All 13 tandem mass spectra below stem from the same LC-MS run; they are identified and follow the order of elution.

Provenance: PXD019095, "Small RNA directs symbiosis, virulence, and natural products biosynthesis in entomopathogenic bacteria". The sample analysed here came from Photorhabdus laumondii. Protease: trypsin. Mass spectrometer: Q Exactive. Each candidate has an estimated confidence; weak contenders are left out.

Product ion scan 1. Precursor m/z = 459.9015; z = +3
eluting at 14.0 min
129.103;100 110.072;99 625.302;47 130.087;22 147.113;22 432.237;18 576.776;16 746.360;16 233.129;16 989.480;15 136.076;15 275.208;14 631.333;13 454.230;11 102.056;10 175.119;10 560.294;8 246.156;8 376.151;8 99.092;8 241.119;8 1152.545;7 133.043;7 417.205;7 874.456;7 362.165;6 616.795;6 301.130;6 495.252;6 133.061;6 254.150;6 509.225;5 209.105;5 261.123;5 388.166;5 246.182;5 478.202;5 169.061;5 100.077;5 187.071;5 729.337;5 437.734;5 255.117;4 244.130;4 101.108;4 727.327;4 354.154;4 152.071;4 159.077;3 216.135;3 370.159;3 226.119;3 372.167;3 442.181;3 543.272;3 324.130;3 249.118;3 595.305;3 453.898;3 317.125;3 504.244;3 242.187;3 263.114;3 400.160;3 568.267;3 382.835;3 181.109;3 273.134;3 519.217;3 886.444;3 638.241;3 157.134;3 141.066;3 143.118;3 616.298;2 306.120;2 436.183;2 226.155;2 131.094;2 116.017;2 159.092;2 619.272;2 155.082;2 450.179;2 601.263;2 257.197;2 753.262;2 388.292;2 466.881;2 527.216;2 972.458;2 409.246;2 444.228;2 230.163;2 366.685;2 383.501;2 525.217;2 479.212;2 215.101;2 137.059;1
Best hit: KPYDKDAQWAR [near certain]
Identified fragments:
625.302,y10++
432.237,y3+
576.776,y9++
746.360,y6+
989.480,y8+
136.076,Y immonium
631.333,y5+
454.230,precursor-NH3+++
175.119,y1+
560.294,y4+
246.156,y2+
376.151,int(PYD)
1152.545,y9+
417.205,y10+++
874.456,y7+
616.795,y10-NH3++
437.734,y7++
101.108,a1+
543.272,y4-NH3+
453.898,precursor-H2O+++
504.244,b4+
568.267,y9-NH3++
616.298,y10-H2O++
226.155,b2+
159.092,W immonium
619.272,int(PYDKD)
972.458,y8-NH3+

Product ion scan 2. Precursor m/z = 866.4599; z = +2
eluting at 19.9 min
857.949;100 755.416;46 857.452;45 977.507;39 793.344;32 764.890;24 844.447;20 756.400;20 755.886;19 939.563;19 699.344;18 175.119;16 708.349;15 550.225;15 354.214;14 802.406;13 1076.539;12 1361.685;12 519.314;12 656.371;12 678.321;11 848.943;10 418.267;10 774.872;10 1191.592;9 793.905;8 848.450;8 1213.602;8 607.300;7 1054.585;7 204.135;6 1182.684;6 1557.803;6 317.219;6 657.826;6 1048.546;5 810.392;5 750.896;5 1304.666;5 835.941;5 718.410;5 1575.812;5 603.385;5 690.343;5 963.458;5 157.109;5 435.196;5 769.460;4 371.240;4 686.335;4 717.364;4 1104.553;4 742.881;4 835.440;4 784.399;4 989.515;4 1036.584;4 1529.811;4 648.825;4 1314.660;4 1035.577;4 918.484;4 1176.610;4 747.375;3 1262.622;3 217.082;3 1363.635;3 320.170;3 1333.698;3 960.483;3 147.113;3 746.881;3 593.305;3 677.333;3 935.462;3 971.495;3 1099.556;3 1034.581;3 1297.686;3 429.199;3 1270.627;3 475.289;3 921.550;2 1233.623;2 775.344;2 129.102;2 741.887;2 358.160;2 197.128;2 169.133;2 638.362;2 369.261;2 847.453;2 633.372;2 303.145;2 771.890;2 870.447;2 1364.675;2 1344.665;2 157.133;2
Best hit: RLVTYQTDAQGQPVR [near certain]
Identified fragments:
857.949,precursor-NH3++
755.416,y7+
857.452,precursor-H2O++
977.507,b8+
175.119,y1+
354.214,y3-NH3+
1361.685,b12+
1557.803,b14+
1048.546,b9+
1575.812,y14+
157.109,y1-H2O+
371.240,y3+
1529.811,a14+
1176.610,b10+
1262.622,y11+
217.082,int(TD)
1333.698,a12+
960.483,b8-NH3+
971.495,y9+
1099.556,y10+
1233.623,b11+
197.128,int(PV)
169.133,int(PV-CO)
369.261,b3+
633.372,b5+
870.447,y8+
1344.665,b12-NH3+

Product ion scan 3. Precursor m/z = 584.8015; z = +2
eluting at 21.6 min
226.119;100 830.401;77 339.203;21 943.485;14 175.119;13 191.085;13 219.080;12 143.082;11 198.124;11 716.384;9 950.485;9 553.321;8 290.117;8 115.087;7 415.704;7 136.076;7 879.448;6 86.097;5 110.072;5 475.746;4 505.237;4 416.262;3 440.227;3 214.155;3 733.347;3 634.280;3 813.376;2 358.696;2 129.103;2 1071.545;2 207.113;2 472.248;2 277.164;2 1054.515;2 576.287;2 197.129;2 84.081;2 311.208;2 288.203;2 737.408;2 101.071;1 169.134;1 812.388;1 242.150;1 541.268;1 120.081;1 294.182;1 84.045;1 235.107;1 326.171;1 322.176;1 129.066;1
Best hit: PQIPVETNDR [near certain]
Identified fragments:
226.119,b2+
830.401,y7+
339.203,b3+
943.485,y8+
175.119,y1+
198.124,a2+
415.704,y7++
86.097,L/I immonium
505.237,y4+
214.155,int(QI-CO)
733.347,y6+
634.280,y5+
813.376,y7-NH3+
1071.545,y9+
472.248,y8++
1054.515,y9-NH3+
576.287,precursor-NH3++
197.129,int(PV)
311.208,a3+
101.071,Q immonium
169.134,int(PV-CO)
812.388,y7-H2O+
242.150,int(QI)
541.268,int(PVETN)
84.045,E-H2O immonium
326.171,int(PVE)
322.176,b3-NH3+

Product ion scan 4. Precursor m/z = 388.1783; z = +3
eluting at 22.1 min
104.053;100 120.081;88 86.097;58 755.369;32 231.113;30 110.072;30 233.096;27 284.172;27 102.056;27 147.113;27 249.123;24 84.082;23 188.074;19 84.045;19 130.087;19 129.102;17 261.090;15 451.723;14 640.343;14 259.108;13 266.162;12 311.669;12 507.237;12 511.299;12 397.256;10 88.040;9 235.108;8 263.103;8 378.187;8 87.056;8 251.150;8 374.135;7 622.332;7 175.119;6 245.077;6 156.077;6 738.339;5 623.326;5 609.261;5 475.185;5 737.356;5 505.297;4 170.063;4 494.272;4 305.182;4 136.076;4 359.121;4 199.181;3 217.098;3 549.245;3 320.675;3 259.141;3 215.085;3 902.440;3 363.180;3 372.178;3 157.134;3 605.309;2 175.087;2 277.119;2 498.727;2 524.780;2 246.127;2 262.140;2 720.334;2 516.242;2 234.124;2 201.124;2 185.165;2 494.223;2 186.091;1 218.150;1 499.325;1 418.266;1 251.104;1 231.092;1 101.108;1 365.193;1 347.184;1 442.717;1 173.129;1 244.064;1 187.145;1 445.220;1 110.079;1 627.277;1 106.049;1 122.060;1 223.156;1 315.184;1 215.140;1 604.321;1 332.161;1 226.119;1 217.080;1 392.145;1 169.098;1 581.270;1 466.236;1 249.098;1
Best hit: MEFDENLHK [near certain]
Identified fragments:
104.053,M immonium
120.081,F immonium
86.097,L/I immonium
755.369,y6+
110.072,H immonium
233.096,a2+
284.172,y2+
102.056,E immonium
147.113,y1+
249.123,int(EF-CO)
84.082,K-NH3 immonium
84.045,E-H2O immonium
130.087,y1-NH3+
129.102,y1-H2O+
261.090,b2+
451.723,y7++
640.343,y5+
259.108,int(EF-H2O)
266.162,y2-H2O+
311.669,y5-H2O++
507.237,y8-H2O++
511.299,y4+
397.256,y3+
88.040,D immonium
235.108,int(FD-CO)
263.103,int(FD)
378.187,y6++
87.056,N immonium
251.150,int(LH)
374.135,int(EFD-H2O)
622.332,y5-H2O+
245.077,int(DE)
738.339,y6-NH3+
623.326,y5-H2O+ iso1
737.356,y6-H2O+
494.272,y4-NH3+
359.121,int(DEN)
320.675,y5++
902.440,y7+
277.119,int(EF)
516.242,y8++
101.108,K immonium
365.193,int(NLH)
442.717,y7-H2O++
223.156,int(LH-CO)
217.080,int(DE-CO)
392.145,int(EFD)

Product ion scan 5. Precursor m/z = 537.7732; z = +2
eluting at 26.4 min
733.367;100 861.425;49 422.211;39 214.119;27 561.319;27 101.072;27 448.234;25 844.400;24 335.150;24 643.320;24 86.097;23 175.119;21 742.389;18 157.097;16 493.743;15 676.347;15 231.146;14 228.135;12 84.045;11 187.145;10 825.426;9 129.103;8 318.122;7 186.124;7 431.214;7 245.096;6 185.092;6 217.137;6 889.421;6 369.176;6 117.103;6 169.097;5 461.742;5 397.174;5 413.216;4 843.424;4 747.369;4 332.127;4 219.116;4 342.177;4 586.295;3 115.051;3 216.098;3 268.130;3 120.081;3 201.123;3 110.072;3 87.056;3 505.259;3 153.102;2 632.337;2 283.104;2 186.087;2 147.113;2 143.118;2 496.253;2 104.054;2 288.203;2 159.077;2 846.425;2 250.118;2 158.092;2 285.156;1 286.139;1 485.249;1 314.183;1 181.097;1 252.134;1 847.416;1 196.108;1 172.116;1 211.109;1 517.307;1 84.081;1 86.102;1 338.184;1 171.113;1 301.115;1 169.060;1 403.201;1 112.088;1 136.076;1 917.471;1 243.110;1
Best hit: GGVQGDLLC[Carbamidomethyl]R [near certain]
Identified fragments:
733.367,y6+
861.425,y7+
422.211,y7-H2O++
214.119,b3+
561.319,y4+
101.072,Q immonium
448.234,y3+
844.400,y7-NH3+
335.150,y2+
86.097,L/I immonium
175.119,y1+
157.097,int(GV)
676.347,y5+
228.135,int(VQ)
84.045,Q-NH3 immonium
129.103,int(GV-CO)
318.122,y2-NH3+
186.124,a3+
431.214,y7++
342.177,b4+
115.051,b2+
87.056,a2+
186.087,int(QG)
158.092,y1-NH3+
285.156,int(GVQ)
286.139,int(GDL)
314.183,a4+
196.108,b3-H2O+
301.115,int(QGD)
112.088,R-NH3 immonium

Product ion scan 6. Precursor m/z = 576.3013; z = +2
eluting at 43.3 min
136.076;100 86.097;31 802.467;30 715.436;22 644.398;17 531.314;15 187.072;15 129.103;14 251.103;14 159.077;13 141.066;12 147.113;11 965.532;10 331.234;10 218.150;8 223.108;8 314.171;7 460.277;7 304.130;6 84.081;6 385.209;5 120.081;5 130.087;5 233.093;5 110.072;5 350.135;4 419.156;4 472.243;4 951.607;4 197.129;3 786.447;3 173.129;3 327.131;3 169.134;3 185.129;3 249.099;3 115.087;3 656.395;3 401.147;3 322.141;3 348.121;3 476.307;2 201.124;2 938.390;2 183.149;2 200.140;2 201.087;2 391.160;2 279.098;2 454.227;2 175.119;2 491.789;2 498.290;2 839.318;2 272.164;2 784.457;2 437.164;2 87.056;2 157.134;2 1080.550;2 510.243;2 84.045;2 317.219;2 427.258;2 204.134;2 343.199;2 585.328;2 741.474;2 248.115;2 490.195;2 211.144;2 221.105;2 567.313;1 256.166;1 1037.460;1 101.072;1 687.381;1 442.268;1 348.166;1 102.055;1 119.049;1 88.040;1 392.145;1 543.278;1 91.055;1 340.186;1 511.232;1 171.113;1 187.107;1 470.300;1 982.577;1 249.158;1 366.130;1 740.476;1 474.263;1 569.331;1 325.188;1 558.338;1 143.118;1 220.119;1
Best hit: ADYSALAELAK [near certain]
Identified fragments:
136.076,Y immonium
86.097,L/I immonium
802.467,y8+
715.436,y7+
644.398,y6+
531.314,y5+
187.072,b2+
129.103,y1-H2O+
251.103,int(YS)
159.077,a2+
147.113,y1+
965.532,y9+
331.234,y3+
218.150,y2+
223.108,int(YS-CO)
314.171,int(LAE)
460.277,y4+
84.081,K-NH3 immonium
385.209,int(ALAE)
130.087,y1-NH3+
233.093,int(YS-H2O)
350.135,b3+
419.156,b4-H2O+
185.129,int(AL)
322.141,a3+
348.121,int(DYS-H2O)
201.124,y2-NH3+
200.140,y2-H2O+
201.087,int(AE)
279.098,int(DY)
272.164,int(SAL)
784.457,y8-H2O+
437.164,b4+
157.134,int(AL-CO)
1080.550,y10+
84.045,E-H2O immonium
427.258,int(LAEL)
343.199,int(SALA)
490.195,b5-H2O+
256.166,int(ALA)
442.268,y4-H2O+
102.055,E immonium
88.040,D immonium
366.130,int(DYS)
474.263,y9-H2O++

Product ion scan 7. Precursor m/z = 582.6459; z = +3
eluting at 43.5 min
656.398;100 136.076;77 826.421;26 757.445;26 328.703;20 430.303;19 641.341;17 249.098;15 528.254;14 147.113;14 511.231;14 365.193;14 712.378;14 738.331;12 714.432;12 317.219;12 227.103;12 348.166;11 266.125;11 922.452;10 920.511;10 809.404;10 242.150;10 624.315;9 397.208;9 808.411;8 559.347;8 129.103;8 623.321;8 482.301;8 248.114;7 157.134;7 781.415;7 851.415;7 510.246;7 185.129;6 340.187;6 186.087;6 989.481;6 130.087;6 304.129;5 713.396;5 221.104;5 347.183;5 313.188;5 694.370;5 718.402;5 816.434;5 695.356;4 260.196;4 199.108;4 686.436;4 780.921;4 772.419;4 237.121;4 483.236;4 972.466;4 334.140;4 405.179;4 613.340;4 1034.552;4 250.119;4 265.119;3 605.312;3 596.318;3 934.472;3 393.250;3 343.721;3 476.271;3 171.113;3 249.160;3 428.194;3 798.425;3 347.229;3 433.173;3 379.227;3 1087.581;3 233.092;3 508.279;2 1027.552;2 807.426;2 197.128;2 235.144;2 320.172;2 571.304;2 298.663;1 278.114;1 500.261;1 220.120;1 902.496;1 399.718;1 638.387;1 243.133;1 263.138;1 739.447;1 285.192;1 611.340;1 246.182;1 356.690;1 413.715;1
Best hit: QHVYIANYTPELGLK [near certain]
Identified fragments:
656.398,y6+
136.076,Y immonium
826.421,b7+
757.445,y7+
328.703,y6++
430.303,y4+
641.341,b5+
249.098,b2-NH3+
528.254,b4+
147.113,y1+
511.231,b4-NH3+
365.193,b3+
712.378,b6+
317.219,y3+
227.103,int(PE)
348.166,b3-NH3+
266.125,b2+
920.511,y8+
624.315,b5-NH3+
397.208,int(PELG)
808.411,b7-H2O+
559.347,y5+
129.103,y1-H2O+
248.114,b2-H2O+
157.134,int(IA-CO)
510.246,b4-H2O+
185.129,int(IA)
340.187,int(PEL)
186.087,int(AN)
989.481,b8+
130.087,y1-NH3+
347.183,b3-H2O+
694.370,b6-H2O+
695.356,b6-NH3+
260.196,y2+
199.108,int(TP)
237.121,int(YT-CO)
972.466,b8-NH3+
613.340,a5+
1034.552,y9+
250.119,int(NY-CO)
265.119,int(YT)
171.113,int(LG)
798.425,a7+
379.227,y7++
1087.581,y10-H2O+
235.144,int(VY-CO)
278.114,int(NY)
500.261,a4+
902.496,y8-H2O+
638.387,y6-H2O+
243.133,int(EL)
263.138,int(VY)
356.690,b6++
413.715,b7++

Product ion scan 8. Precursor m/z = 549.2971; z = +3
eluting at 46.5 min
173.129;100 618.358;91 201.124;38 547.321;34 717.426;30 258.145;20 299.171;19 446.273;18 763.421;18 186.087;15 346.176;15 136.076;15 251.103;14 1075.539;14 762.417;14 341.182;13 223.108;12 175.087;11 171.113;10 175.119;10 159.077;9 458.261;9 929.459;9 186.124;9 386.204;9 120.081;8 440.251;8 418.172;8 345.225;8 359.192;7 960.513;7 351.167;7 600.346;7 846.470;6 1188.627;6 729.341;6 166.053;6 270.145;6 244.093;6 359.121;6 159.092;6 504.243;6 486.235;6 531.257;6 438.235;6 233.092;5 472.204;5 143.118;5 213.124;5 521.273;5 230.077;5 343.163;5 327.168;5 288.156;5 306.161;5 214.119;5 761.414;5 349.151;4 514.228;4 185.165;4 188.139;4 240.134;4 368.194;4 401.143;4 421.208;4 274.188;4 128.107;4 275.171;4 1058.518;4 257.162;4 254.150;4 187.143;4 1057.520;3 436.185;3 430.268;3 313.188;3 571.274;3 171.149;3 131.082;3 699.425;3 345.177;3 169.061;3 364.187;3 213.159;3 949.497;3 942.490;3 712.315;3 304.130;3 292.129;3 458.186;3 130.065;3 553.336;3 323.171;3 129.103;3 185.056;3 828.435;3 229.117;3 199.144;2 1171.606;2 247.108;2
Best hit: SISAVIDNEVATTAVR [near certain]
Identified fragments:
173.129,a2+
618.358,y6+
201.124,b2+
547.321,y5+
717.426,y7+
258.145,int(SAV)
446.273,y4+
1075.539,y10+
341.182,b4-H2O+
171.113,int(AV)
175.119,y1+
159.077,int(SA)
458.261,b5+
929.459,b9+
440.251,b5-H2O+
345.225,y3+
359.192,b4+
960.513,y9+
600.346,y6-H2O+
846.470,y8+
1188.627,y11+
270.145,b3-H2O+
244.093,int(NE)
359.121,int(DNE)
472.204,int(IDNE)
143.118,int(AV-CO)
230.077,int(DN)
343.163,int(IDN)
288.156,b3+
185.165,int(VI-CO)
240.134,int(SAV-H2O)
274.188,y2+
1058.518,y10-NH3+
257.162,y2-NH3+
1057.520,y10-H2O+
430.268,a5+
131.082,int(SA-CO)
345.177,int(ATTA)
213.159,int(VI)
458.186,int(DNEV)
553.336,b6-H2O+
229.117,int(ID)
1171.606,y11-NH3+

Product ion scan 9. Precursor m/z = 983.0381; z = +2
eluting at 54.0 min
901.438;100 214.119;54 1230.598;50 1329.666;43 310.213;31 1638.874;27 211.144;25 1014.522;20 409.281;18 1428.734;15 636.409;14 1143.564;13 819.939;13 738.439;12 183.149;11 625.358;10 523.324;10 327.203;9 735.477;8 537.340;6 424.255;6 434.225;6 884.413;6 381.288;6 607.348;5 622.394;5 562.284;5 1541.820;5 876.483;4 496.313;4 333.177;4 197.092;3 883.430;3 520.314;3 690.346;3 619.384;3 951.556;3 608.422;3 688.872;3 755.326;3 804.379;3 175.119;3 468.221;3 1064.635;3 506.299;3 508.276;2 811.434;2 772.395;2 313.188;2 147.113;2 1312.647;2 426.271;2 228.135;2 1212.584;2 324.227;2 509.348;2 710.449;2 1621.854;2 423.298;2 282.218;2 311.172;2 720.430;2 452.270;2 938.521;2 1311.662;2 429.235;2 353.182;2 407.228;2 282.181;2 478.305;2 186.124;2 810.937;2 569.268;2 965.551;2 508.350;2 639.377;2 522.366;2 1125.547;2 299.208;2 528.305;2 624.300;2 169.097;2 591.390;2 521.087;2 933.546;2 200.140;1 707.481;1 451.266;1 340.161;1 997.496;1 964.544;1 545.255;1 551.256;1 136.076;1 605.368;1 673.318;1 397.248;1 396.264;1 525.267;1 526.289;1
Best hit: VNIPLVVSEIPNQQTGEK [near certain]
Identified fragments:
901.438,y8+
214.119,b2+
1230.598,y11+
1329.666,y12+
310.213,int(PLV)
1638.874,y15+
211.144,int(IP)
1014.522,y9+
409.281,int(PLVV)
1428.734,y13+
636.409,b6+
1143.564,y10+
819.939,y15++
183.149,int(IP-CO)
625.358,int(PLVVSE)
327.203,b3+
735.477,b7+
537.340,b5+
424.255,b4+
434.225,y4+
884.413,y8-NH3+
562.284,y5+
1541.820,y14+
876.483,y16++
496.313,int(PLVVS)
333.177,y3+
197.092,b2-NH3+
883.430,y8-H2O+
520.314,b5-NH3+
690.346,y6+
619.384,b6-NH3+
951.556,b9+
608.422,a6+
804.379,y7+
468.221,int(PNQQ)
1064.635,b10+
811.434,y15-H2O++ iso1
147.113,y1+
1312.647,y12-NH3+
228.135,int(NI)
1212.584,y11-H2O+
324.227,int(IPL)
509.348,a5+
1621.854,y15-NH3+
423.298,int(IPLV)
1311.662,y12-H2O+
429.235,int(VSEI)
407.228,b4-NH3+
186.124,a2+
810.937,y15-H2O++
569.268,int(PNQQT)
1125.547,y10-H2O+
299.208,a3+
933.546,b9-H2O+
200.140,int(NI-CO)
707.481,a7+
340.161,int(PNQ)
997.496,y9-NH3+
545.255,y5-NH3+
673.318,y6-NH3+
396.264,a4+

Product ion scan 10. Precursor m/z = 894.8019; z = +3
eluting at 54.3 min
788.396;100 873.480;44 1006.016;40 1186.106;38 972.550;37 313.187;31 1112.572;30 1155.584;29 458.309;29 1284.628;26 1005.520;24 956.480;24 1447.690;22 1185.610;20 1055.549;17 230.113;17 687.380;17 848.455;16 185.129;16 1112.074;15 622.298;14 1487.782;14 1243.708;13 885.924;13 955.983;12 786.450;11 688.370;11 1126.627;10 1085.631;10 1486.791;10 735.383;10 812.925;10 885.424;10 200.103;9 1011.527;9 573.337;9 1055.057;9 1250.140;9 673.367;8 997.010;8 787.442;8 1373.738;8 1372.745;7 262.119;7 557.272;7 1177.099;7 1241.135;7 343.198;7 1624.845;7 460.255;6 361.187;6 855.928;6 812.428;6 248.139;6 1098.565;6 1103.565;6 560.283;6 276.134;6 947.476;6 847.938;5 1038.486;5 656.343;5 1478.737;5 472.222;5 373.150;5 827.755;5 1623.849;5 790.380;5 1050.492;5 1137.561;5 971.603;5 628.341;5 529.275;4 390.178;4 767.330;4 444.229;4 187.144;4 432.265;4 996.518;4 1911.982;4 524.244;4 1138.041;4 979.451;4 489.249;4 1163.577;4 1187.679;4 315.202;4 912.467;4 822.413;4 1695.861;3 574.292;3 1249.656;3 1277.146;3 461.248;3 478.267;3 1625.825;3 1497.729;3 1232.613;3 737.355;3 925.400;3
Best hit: IAQFNVVSEAHNEGTIVSVNDGIIR [near certain]
Identified fragments:
873.480,y8+
1006.016,y19++ iso1
1186.106,y22++ iso1
972.550,y9+
313.187,b3+
1112.572,y21++ iso1
458.309,y4+
1005.520,y19++
956.480,y18++ iso1
1185.610,y22++
1055.549,y20++ iso1
687.380,y6+
185.129,b2+
1112.074,y21++
1487.782,y14+ iso1
1243.708,y12+
955.983,y18++
786.450,y7+
1085.631,y10+
1486.791,y14+
735.383,y14-NH3++
812.925,y15++ iso1
200.103,int(AQ)
573.337,y5+
1055.057,y20++
673.367,b6+
997.010,y19-NH3++
787.442,y7+ iso1
1373.738,y13+ iso1
1372.745,y13+
262.119,int(FN)
557.272,b5-NH3+
1177.099,y22-NH3++
1241.135,y23-NH3++
1624.845,y15+ iso1
460.255,b4+
361.187,int(FNV)
855.928,b16++
812.428,y15++
248.139,int(QF-CO)
1103.565,y21-NH3++
276.134,int(QF)
947.476,y18-NH3++
847.938,y16++
656.343,b6-NH3+
1623.849,y15+
790.380,b15-H2O++
390.178,int(QFN)
432.265,a4+
996.518,y19-H2O++
489.249,int(QFNV)
912.467,y17++
478.267,y9-NH3++
1625.825,y15+ iso2

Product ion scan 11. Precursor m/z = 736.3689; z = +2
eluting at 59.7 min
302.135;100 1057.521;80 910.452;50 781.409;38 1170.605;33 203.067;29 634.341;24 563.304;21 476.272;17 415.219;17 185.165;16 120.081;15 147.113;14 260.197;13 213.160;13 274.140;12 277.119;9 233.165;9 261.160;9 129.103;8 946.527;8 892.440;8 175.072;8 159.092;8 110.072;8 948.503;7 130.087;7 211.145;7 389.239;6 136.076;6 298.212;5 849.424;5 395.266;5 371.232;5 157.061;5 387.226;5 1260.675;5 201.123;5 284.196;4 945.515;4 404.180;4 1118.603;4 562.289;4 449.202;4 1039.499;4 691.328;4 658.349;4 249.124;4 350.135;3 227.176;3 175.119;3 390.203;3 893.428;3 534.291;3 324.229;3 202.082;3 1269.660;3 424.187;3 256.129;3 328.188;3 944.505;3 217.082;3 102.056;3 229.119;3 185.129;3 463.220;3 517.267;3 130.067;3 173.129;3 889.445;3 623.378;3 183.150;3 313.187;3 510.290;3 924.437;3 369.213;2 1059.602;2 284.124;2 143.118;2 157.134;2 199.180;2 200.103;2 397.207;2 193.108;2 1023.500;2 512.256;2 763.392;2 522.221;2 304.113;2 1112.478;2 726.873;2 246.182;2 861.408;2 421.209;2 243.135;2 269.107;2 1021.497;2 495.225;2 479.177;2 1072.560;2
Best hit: SDVLFEFASSELK [near certain]
Identified fragments:
302.135,b3+
1057.521,y9+
910.452,y8+
781.409,y7+
1170.605,y10+
203.067,b2+
634.341,y6+
563.304,y5+
476.272,y4+
415.219,b4+
185.165,int(VL-CO)
120.081,F immonium
147.113,y1+
260.197,y2+
213.160,int(VL)
274.140,a3+
277.119,int(FE)
233.165,int(LF-CO)
261.160,int(LF)
129.103,y1-H2O+
892.440,y8-H2O+
175.072,a2+
130.087,y1-NH3+
389.239,y3+
371.232,y3-H2O+
387.226,a4+
562.289,b5+
691.328,b6+
249.124,int(FE-CO)
390.203,int(LFE)
893.428,y8-NH3+
534.291,a5+
424.187,int(FEF)
328.188,int(DVL)
217.082,int(SE)
102.056,E immonium
284.124,b3-H2O+
397.207,b4-H2O+
763.392,y7-H2O+
304.113,int(SSE)
243.135,int(EL)
495.225,int(FEFA)

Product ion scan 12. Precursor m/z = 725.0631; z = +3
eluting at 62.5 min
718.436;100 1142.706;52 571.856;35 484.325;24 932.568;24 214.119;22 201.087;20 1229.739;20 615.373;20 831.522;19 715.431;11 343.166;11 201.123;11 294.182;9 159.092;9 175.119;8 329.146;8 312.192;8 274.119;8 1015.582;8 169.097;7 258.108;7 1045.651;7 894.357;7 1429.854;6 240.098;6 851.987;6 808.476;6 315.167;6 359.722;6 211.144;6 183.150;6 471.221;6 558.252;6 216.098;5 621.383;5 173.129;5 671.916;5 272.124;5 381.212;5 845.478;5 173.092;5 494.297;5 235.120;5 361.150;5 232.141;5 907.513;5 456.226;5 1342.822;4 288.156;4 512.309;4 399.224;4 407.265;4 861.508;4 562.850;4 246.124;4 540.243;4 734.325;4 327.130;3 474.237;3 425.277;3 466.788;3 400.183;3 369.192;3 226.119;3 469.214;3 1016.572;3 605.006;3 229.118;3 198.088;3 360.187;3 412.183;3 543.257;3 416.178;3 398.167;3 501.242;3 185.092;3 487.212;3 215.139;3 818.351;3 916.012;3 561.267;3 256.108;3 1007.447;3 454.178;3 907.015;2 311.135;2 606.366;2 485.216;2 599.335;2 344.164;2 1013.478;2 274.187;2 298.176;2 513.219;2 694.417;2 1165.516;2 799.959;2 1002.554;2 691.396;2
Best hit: AAAEQSWSLSPLTLPHPLVR [near certain]
Identified fragments:
718.436,y6+
1142.706,y10+
571.856,y10++
484.325,y4+
932.568,y8+
214.119,b3+
201.087,int(AE)
1229.739,y11+
615.373,y11++
831.522,y7+
715.431,y13++
343.166,b4+
201.123,int(SL)
294.182,int(PLT-H2O)
159.092,W immonium
175.119,y1+
329.146,int(AEQ)
312.192,int(PLT)
274.119,int(SW)
258.108,int(EQ)
1045.651,y9+
1429.854,y13+
240.098,int(EQ-H2O)
851.987,y15++
808.476,y14++
315.167,a4+
359.722,y6++
211.144,int(PL)
183.150,int(PL-CO)
471.221,b5+
558.252,b6+
216.098,int(QS)
621.383,y5+
173.129,int(SL-CO)
671.916,y12++
272.124,int(AAE)
173.092,int(AE-CO)
235.120,int(PH)
361.150,int(SWS)
907.513,y16-H2O++ iso1
1342.822,y12+
288.156,int(SLS)
399.224,int(SPLT)
562.850,y10-H2O++
246.124,int(SW-CO)
540.243,b6-H2O+
474.237,int(SWSL)
425.277,int(PLTL)
466.788,y8++
400.183,int(AAEQ)
198.088,int(QS-H2O)
416.178,int(AEQS)
185.092,int(SP)
215.139,int(LT)
916.012,y16++
256.108,int(SW-H2O)
907.015,y16-H2O++
311.135,int(AEQ-H2O)
606.366,y11-H2O++
344.164,b4+ iso1
1013.478,b10-H2O+
274.187,y2+
298.176,int(LSP)
799.959,y14-NH3++

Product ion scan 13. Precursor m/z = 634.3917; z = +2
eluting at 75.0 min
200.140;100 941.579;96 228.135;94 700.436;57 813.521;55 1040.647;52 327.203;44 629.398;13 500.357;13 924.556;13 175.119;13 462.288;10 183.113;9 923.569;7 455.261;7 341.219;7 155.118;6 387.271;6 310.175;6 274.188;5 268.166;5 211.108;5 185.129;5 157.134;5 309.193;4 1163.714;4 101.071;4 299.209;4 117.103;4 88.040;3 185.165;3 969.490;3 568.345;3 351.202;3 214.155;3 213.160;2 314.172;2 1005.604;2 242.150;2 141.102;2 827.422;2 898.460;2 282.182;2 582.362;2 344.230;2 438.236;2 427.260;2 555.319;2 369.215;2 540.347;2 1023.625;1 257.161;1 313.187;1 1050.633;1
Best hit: NLVQIAELIVR [near certain]
Identified fragments:
200.140,a2+
941.579,y8+
228.135,b2+
700.436,y6+
813.521,y7+
1040.647,y9+
327.203,b3+
629.398,y5+
500.357,y4+
924.556,y8-NH3+
175.119,y1+
462.288,y8-H2O++
923.569,y8-H2O+
455.261,b4+
341.219,int(LVQ)
387.271,y3+
310.175,b3-NH3+
274.188,y2+
211.108,b2-NH3+
185.129,int(IA)
157.134,int(IA-CO)
309.193,b3-H2O+
101.071,Q immonium
299.209,a3+
185.165,int(LV-CO)
568.345,b5+
214.155,int(QI-CO)
213.160,int(LV)
314.172,int(IAE)
242.150,int(QI)
438.236,b4-NH3+
427.260,a4+
540.347,a5+
1023.625,y9-NH3+
257.161,y2-NH3+
313.187,int(QIA)